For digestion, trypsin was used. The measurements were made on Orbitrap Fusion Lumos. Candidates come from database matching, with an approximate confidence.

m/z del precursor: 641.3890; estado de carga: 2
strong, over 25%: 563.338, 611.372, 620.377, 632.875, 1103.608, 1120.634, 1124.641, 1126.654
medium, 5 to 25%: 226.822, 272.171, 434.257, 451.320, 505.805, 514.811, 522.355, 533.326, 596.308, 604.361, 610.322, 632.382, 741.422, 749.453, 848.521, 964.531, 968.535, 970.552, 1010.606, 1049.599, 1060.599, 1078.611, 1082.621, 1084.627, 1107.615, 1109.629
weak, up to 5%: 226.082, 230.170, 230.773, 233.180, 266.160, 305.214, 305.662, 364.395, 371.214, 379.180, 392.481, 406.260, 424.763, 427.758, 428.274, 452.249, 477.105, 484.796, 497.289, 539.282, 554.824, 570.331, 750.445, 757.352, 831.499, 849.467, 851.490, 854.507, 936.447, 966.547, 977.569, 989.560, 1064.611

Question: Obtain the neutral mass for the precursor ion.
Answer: M = (m/z − 1.00728) × 2 = 1280.763 Da.

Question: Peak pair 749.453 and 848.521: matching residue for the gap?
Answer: gap=99.068; residue=valine (V); residue mass=99.068

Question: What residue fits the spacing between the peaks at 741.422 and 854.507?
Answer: Observed difference: 113.085. Matching residue: leucine or isoleucine (L/I). Residue mass: 113.084.

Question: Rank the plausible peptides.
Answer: (tmtpro)-EVAHLRPR, high, 99%

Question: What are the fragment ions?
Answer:
ion	m/z
y_2	272.171
intact tag	305.214
b_4++	371.214
a_1	406.260
y_7++	424.763
b_5++	427.758
y_3	428.274
b_1	434.257
b_6-NH3++	497.289
b_6++	505.805
b_2	533.326
b_3	604.361
precursor-H2O++	632.382
precursor-NH3++	632.875
b_4	741.422
y_6	749.453
y_7-NH3	831.499
y_7	848.521
b_5	854.507
b_6	1010.606
Another precursor seems to contribute: (tmtpro)-M(ox)SAM(ox)ENATNNAK(tmtpro)/3 at m/z 641.32, with y_1 451.320, y_2 522.355, b_2 539.282, b_3 610.322, y_4 750.445, b_4 757.352, y_5 851.490